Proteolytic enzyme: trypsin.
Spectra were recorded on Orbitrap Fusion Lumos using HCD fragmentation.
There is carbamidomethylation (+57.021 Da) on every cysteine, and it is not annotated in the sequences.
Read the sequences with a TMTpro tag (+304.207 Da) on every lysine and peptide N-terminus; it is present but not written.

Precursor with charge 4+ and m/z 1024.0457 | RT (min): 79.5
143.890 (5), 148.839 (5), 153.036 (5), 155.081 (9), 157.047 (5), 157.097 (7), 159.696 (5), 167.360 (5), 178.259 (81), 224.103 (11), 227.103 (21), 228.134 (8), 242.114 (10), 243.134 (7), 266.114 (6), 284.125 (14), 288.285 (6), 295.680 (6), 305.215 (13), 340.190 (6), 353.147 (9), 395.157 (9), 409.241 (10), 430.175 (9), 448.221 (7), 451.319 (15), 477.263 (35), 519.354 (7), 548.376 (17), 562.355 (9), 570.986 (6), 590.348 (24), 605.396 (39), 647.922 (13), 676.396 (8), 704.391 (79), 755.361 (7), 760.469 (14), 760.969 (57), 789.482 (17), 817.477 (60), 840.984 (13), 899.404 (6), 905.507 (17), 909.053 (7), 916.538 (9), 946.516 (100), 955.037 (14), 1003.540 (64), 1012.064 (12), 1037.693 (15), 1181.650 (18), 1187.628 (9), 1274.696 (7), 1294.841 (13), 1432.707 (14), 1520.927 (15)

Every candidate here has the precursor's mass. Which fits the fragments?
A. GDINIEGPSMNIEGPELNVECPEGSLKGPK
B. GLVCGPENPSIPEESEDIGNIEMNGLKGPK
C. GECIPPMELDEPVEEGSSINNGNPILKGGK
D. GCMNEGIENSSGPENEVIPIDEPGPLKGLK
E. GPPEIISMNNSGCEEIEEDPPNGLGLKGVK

A (GDINIEGPSMNIEGPELNVECPEGSLKGPK).

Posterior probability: 0.99
Annotated peaks: 946.516 (b6), 704.391 (b4), 1003.540 (b7), 817.477 (b5), 760.969 (y9^2), 605.396 (y3), 477.263 (b2), 590.348 (b3), 227.103 (int. PE), 1181.650 (y16^2), 789.482 (a5), 548.376 (y2), 905.507 (y11^2), 451.319 (y1), 1520.927 (y9), 1037.693 (y4), 1432.707 (b11), 955.037 (y12^2), 284.125 (int. EGP), 840.984 (y10^2), 1294.841 (y7), 305.215 (whole tag), 647.922 (y7^2), 1012.064 (y13^2), 224.103 (int. GPS-18), 242.114 (int. GPS), 916.538 (int. PEGSLK), 155.081 (int. GP), 562.355 (a3), 1187.628 (b9), 430.175 (int. PSMN), 228.134 (int. IN), 676.396 (a4), 519.354 (y4^2), 1274.696 (y18^2), 243.134 (int. IE), 266.114 (int. EGP-18), 340.190 (int. PEL)